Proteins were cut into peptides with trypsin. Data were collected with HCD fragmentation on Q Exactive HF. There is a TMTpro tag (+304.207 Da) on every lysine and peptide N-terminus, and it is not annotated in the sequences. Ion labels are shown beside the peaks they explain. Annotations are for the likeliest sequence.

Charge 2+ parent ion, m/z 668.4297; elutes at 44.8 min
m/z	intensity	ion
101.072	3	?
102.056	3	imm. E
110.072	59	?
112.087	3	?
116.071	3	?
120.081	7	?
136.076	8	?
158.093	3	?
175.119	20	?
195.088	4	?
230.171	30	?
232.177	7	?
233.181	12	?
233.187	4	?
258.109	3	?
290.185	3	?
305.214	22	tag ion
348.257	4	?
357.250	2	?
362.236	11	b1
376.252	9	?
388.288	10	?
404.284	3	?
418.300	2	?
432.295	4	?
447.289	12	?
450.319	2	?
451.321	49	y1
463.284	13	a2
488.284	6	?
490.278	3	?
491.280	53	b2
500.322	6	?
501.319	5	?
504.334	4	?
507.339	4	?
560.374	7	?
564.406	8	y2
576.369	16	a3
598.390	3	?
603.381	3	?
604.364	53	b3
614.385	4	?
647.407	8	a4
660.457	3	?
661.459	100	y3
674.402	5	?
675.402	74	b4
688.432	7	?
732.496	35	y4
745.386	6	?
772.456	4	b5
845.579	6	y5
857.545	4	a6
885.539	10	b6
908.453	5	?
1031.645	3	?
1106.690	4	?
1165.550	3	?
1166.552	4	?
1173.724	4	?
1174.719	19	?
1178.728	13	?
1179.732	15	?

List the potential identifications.
GEIAPLK - 99%